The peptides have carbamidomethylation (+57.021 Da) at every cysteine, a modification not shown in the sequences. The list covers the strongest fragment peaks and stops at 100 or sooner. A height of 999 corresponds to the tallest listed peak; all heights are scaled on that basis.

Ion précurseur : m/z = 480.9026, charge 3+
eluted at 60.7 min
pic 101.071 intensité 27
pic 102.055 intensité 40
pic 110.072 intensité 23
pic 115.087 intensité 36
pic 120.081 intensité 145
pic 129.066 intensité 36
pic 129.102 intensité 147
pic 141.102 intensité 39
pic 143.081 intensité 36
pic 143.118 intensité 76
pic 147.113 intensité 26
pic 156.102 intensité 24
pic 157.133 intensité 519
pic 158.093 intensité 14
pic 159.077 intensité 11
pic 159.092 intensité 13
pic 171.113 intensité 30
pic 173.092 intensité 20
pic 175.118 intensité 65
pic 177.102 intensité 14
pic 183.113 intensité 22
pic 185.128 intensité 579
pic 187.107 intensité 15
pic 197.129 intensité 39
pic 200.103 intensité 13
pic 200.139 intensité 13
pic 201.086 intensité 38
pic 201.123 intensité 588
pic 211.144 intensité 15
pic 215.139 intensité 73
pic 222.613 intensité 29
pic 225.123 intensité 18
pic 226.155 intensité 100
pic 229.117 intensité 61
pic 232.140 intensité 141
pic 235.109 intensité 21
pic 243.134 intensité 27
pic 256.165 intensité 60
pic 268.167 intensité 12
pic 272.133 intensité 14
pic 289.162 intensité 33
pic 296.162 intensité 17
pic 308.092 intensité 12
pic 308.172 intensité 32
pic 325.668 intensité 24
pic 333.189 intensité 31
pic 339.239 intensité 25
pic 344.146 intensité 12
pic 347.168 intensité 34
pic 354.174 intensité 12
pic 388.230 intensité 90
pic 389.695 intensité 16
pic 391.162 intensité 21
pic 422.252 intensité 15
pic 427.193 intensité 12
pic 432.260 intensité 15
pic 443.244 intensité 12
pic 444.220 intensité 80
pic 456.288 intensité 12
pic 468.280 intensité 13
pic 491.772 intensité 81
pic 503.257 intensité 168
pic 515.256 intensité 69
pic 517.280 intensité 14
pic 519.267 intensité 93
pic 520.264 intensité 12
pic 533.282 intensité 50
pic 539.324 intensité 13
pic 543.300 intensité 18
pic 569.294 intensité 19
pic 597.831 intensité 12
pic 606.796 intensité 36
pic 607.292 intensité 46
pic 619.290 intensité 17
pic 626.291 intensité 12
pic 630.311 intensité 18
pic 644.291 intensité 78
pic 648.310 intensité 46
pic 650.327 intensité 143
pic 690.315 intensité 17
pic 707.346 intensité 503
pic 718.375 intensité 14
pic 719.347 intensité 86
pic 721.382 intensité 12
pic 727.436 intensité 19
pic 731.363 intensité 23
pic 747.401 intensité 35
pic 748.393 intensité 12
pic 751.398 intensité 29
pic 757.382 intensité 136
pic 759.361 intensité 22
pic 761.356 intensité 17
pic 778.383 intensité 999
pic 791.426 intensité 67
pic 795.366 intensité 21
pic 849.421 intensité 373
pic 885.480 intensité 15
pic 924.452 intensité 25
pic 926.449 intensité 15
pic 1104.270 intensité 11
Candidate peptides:
  DIDDPKLEAPDGR: 99%
Chemical formula: C60H97N17O24
Error: -2.3 ppm
Bonds covered: 10 of 12
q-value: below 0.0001
Stretches of unproven order: D1-I2, L7-E8
Peak assignments: imm E 102.055, y1-NH3 158.093, y1 175.118, a2 201.123, y4++ 222.613, b2 229.117, y2 232.140, int PKL 339.239, b3 344.146, y3 347.168, y4-NH3 427.193, y8++ 443.244, y4 444.220, int PKLE 468.280, y9++ 491.772, y5 515.256, y11++ 606.796, y6-H2O 626.291, y7 757.382, y8 885.480, b8 926.449
Probable second peptide in the scan: LAAGFDVNR (2+), giving b2 185.128, b3 256.165, y2 289.162, y3 388.230, y4 503.257, y5 650.327, y6 707.346, y7 778.383, y8 849.421

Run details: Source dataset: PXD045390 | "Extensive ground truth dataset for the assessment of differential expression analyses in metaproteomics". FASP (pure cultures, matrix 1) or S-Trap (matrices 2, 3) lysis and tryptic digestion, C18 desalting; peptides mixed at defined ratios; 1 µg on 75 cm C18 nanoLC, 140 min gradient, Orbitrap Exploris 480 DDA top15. Peptides were generated by digestion with trypsin. MS instrument: Orbitrap Exploris 480 | fragmentation: HCD.